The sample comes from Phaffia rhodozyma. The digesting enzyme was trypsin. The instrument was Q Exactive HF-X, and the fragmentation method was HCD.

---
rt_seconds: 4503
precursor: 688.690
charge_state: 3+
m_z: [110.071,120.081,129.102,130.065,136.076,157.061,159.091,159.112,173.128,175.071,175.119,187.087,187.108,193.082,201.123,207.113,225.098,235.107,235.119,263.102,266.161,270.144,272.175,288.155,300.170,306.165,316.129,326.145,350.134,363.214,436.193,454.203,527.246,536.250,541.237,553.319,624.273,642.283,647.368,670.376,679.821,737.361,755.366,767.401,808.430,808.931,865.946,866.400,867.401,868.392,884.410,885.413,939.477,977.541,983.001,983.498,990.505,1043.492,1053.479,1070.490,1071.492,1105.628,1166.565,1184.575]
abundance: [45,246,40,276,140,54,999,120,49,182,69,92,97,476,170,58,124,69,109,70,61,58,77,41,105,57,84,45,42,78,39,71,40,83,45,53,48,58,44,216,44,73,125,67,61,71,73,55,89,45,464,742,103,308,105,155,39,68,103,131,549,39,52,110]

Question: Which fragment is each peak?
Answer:
- 175.119: y1+ +R
- 767.401: y6+
- 977.541: y8+ +PI
- 1105.628: y9+ +K
- 553.319: y9++
- 670.376: y11++ +PH
- 808.430: y13++ +FE
- 865.946: y14++ +D
- 939.477: y15++ +F
- 983.001: y16++ +S
- 187.108: b2+ +VS
- 1184.575: b10+
- 1070.490: b9-NH3+
- 1166.565: b10-H2O+
- 159.112: a2+
- 350.134: internal SFD
- 363.214: internal PHK
- 110.071: imm. H
- 120.081: imm. F
- 136.076: imm. Y
- 808.931: y13++ M+1
- 983.498: y16++ M+1

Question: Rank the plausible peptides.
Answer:
#1 VSFDFEPHKPINTTLYR [0.99]

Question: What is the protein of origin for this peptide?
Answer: Peptide chain release factor erf arf subunit 1 (A0A0F7SI47), residues 94 to 110.